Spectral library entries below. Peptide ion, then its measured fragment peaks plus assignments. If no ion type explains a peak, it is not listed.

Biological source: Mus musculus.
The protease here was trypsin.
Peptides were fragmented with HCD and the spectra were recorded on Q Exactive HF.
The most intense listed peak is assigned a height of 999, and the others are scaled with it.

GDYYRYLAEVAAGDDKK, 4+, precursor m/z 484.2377
102.055 170 E immonium
129.102 908 y1-H2O
130.086 706 y1-NH3
136.076 999 Y immonium
145.061 195 a2
147.113 781 y1
173.056 213 b2
187.107 596 y3-NH3(2+)
275.208 296 y2
390.235 156 y3
562.283 463 y5
633.321 590 y6
704.357 485 y7
ID confidence: 0.99

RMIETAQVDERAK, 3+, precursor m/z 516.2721
101.071 452 Q immonium
102.056 189 E immonium
129.102 359 y1-H2O
130.087 176 y1-NH3
147.113 279 y1
200.140 106 y2-H2O
252.152 96 y4(2+)
307.161 174 b5-H2O(2+)
316.168 69 b5(2+)
342.678 146 b6-H2O(2+)
359.199 95 y6(2+)
374.251 130 y3
401.179 80 int(DER)
401.234 161 b3
414.221 230 y7-H2O(2+)
414.715 274 y7-NH3(2+)
486.265 68 y4-NH3
503.293 697 y4
510.593 132 precursor-NH3(3+)
530.276 550 b4
603.327 117 a5
613.312 403 b5-H2O
618.320 999 y5
631.323 661 b5
717.388 743 y6
827.440 68 y7-H2O
828.422 273 y7-NH3
830.424 503 b7
845.449 273 y7
ID confidence: 0.99

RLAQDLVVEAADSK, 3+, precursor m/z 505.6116
101.071 44 Q immonium
102.055 106 E immonium
127.087 51 b2-NH3(2+)
129.102 362 y1-H2O
130.086 178 y1-NH3
147.113 281 y1
171.149 55 int(VV-CO)
199.144 30 int(VV)
201.123 202 int(DL-CO)
216.135 36 y2-H2O
229.118 127 int(DL)
234.145 336 y2
292.662 40 b5(2+)
300.155 46 int(VEA)
341.229 49 b3
349.169 109 y3
420.206 93 y4
469.290 62 b4
491.246 276 y5
567.291 46 b5-NH3
584.314 999 b5
602.277 73 y6-H2O
620.287 285 y6
669.407 33 a6
697.398 617 b6
719.355 411 y7
768.473 138 a7
796.466 327 b7
818.431 111 y8
ID confidence: 0.99

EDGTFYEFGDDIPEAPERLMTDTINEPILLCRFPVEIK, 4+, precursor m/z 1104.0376
120.081 360 F immonium
129.102 236 y1-H2O
130.086 174 y1-NH3
136.076 168 Y immonium
147.113 402 y1
227.066 139 b2-H2O
249.123 106 int(TF)
260.197 620 y2
277.118 107 int(EF)
283.144 178 int(FY-CO)
288.083 138 int(GDD)
293.113 215 int(YE)
311.139 157 int(FY)
371.229 97 y3-H2O
385.135 674 b4-H2O
403.150 325 b4
435.150 201 int(FGDD)
440.182 240 int(FYE)
522.217 132 a5
532.204 581 b5-H2O
550.214 155 b5
585.353 130 y5
695.266 323 b6-H2O
713.270 156 b6
714.424 616 y12(2+)
824.310 245 b7-H2O
835.971 152 y14(2+)
842.319 145 b7
909.828 270 y23(3+)
933.508 209 y24(3+)
943.037 188 y16(2+)
991.549 123 y8
1008.865 999 y26(3+)
1046.560 260 y27(3+)
1084.904 123 y28(3+)
1123.247 105 y29(3+)
1142.253 605 y30(3+)
1191.275 545 y31(3+)
1217.709 109 y10
1234.286 353 y32(3+)
1288.640 280 y33(3+)
1427.845 368 y12
1512.793 440 y26(2+)
ID confidence: 0.99